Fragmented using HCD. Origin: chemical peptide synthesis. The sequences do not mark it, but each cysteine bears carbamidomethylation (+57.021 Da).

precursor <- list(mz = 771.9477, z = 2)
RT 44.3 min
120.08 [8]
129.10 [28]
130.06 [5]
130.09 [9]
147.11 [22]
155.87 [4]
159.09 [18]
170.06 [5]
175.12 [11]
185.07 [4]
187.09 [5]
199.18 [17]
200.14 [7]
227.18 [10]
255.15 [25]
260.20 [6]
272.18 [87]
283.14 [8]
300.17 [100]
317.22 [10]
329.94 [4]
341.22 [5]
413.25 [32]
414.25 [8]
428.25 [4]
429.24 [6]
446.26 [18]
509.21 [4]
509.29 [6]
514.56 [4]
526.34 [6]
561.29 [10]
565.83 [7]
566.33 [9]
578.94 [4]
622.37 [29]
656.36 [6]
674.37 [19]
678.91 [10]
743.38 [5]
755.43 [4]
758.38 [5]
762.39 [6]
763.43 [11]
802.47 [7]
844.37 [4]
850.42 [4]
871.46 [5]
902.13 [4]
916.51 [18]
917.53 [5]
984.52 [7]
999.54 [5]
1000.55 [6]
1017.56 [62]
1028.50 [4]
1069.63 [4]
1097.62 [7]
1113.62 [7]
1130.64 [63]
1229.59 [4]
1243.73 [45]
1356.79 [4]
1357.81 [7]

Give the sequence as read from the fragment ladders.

Neutral precursor mass: 1541.881 Da, from m/z 771.9477 at charge 2+.

Start at 19.018 (water plus a proton) and follow the y series from the C-terminus:
y1 147.11: +128.09 = K
y2 260.20: +113.09 = L/I
y3 317.22: +57.02 = G
y4 446.26: +129.04 = E
y5 561.29: +115.03 = D
y6 674.37: +113.08 = L/I
y7 802.47: +128.10 = K
y8 916.51: +114.04 = N
y9 1017.56: +101.05 = T
y10 1130.64: +113.08 = L/I
y11 1243.73: +113.09 = L/I
How far from the last y ion to MH+? 299.16 = a gap (could be L/I + W, in either order)

From a start of one proton (1.007), the b ions read from the N-terminal end:
b2 300.17: +299.16 = a gap (could be L/I + W, in either order)
b3 413.25: +113.08 = L/I
b4 526.34: +113.09 = L/I
b(n) 1097.62: +571.28 = unidentified residues

From these steps alone: <299.16>LLTNKLDEGLK. Leu and Ile weigh the same, so both are written L.

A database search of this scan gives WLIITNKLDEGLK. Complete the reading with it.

The gap of 299.16 is WL, calculated 299.163.
Peptide mass: 1541.882 Da (calculated).

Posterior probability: 99%
Identified fragments:
y1-H2O	129.10
y1-NH3	130.09
y1	147.11
imm. W	159.09
int(LI-CO)	199.18
int(LI)	227.18
y2	260.20
a2	272.18
b2	300.17
y3	317.22
b3	413.25
y4-H2O	428.25
y4-NH3	429.24
y4	446.26
y9++	509.29
b4	526.34
y5	561.29
y10++	565.83
y10++ iso1	566.33
y11++	622.37
y6-H2O	656.36
y6	674.37
y12++	678.91
precursor-NH3++	763.43
y7	802.47
y8	916.51
y9-H2O	999.54
y9-H2O iso1	1000.55
y9	1017.56
b9	1097.62
y10-NH3	1113.62
y10	1130.64
y11	1243.73